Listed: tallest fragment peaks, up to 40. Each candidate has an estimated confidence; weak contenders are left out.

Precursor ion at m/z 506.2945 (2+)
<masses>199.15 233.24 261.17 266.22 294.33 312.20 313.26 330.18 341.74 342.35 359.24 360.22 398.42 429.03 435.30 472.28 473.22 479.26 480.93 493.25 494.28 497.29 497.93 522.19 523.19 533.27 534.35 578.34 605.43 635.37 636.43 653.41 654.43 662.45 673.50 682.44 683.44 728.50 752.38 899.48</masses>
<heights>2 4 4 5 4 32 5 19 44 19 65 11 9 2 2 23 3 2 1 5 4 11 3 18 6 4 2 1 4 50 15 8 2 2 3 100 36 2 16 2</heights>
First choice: ESIPIIPSR
Posterior probability: 99%
Modifications: none | Elemental formula: C45H78N12O14 | Calculated mass: 1010.5760 Da | Mass error: -1.6 ppm | Intensity explained: 83%
What each peak is: b2-H2O (199.15), b3-H2O (312.20), b3 (330.18), y6²⁺ (341.74), y3 (359.24), y3 isotope (360.22), y7²⁺ (398.42), y4 (472.28), y4 isotope (473.22), precursor-H2O²⁺ (497.29), b5-H2O (522.19), b5-H2O isotope (523.19), b6-H2O (635.37), b6-H2O isotope (636.43), b6 (653.41), b6 isotope (654.43), y6 (682.44), y6 isotope (683.44)

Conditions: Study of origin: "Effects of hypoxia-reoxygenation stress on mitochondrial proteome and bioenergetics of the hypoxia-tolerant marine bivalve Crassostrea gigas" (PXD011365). Taxon: Magallana gigas. Conditions of this sample: material: gill mitochondria; extract: phosphoprotein-enriched mitochondrial proteins. Proteolysis was carried out with trypsin. MS2 resolution: low (0.5 m/z tolerance).